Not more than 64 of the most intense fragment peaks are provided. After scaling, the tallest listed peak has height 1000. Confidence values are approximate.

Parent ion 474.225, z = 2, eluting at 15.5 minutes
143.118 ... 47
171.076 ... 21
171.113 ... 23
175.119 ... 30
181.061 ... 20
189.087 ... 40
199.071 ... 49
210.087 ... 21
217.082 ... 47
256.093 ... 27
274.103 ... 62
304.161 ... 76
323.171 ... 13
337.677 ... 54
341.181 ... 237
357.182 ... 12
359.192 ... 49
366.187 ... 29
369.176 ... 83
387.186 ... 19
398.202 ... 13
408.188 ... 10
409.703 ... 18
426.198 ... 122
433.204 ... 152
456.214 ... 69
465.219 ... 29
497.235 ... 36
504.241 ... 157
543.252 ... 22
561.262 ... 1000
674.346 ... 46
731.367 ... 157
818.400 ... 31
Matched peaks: {"y1 +R": 175.12, "y2 +E": 304.16, "y3 +E": 433.20, "y4 +A": 504.24, "y5 +G": 561.26, "y6 +L": 674.35, "y6++": 337.68, "y7 +G": 731.37, "y7++": 366.19, "y8 +S": 818.40, "y8++": 409.70, "b2 +ES": 217.08, "b3 +G": 274.10, "b4 +L": 387.19, "y5-H2O": 543.25, "y7-H2O++": 357.18, "b2-H2O": 199.07, "b3-H2O": 256.09, "b4-H2O": 369.18, "b5-H2O": 426.20, "b6-H2O": 497.24, "a2": 189.09, "a4": 359.19, "precursor-H2O++": 465.22, "internal-GL-CO": 143.12, "internal-GL": 171.11}
Peptide candidates: {"ESGLGAEER": "99%"}
Modified residues: none
Molecular formula: C37H62N12O17
Explained intensity: 86%
Bond coverage: 8 of 8
Stretches of unproven order: none

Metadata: Dissociation method: HCD. These are synthetic peptides, not a digest.